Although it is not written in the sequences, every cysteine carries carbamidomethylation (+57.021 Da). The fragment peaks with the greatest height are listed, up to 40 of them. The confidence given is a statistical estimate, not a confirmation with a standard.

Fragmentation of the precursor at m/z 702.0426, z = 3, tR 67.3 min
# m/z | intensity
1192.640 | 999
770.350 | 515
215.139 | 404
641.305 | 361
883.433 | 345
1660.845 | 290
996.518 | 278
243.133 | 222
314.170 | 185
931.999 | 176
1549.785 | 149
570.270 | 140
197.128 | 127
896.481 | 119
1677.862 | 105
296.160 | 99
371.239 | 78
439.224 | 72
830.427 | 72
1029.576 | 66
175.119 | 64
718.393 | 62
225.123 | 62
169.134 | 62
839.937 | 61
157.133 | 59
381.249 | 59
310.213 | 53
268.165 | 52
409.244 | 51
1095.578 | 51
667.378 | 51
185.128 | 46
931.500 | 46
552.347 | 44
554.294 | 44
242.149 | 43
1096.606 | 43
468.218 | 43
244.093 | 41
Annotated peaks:
157.133	internal LA-CO
169.134	internal PV-CO
175.119	y_1
185.128	internal LA
197.128	internal PV
215.139	a_2
225.123	b_2-H2O
242.149	internal LQ
243.133	b_2
244.093	internal QD
296.160	b_3-H2O
310.213	internal PVL
314.170	b_3
409.244	b_4-H2O
439.224	y_3
570.270	y_4
641.305	y_5
770.350	y_6
830.427	y_15-H2O++
883.433	y_7
931.500	y_17++
996.518	y_8
1095.578	y_9
1192.640	y_10
1549.785	y_14
1660.845	y_15-NH3
1677.862	y_15
Peptide matches:
#1 ELALQDGGKPVLIEAMTYR | 0.99
Modifications: none; Molecular formula: C93H154N24O29S; Error: +1.2 ppm; Bond coverage: 13 of 18; Source protein: 2-oxoisovalerate dehydrogenase subunit alpha (SMACR_00684, A0A8S8ZZA9); Species: Sordaria macrospora; Observed mass: 2103.106 Da; Order not fixed by the main ion series: E1-L2, D6-K9, T17-Y18

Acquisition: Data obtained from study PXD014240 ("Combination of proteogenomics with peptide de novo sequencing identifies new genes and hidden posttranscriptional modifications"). Sample source (organism): Sordaria macrospora. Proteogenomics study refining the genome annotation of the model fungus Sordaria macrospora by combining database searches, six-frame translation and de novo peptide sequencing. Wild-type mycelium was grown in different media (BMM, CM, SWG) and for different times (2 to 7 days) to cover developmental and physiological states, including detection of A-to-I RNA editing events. The sample: strain: R19027 (wild type); genotype: wild type; genome: PRJNA391581; material: mycelium; time: 7 days; medium: BMM liquid medium; method: trypsin digestion, pH 8. Proteins were digested with trypsin.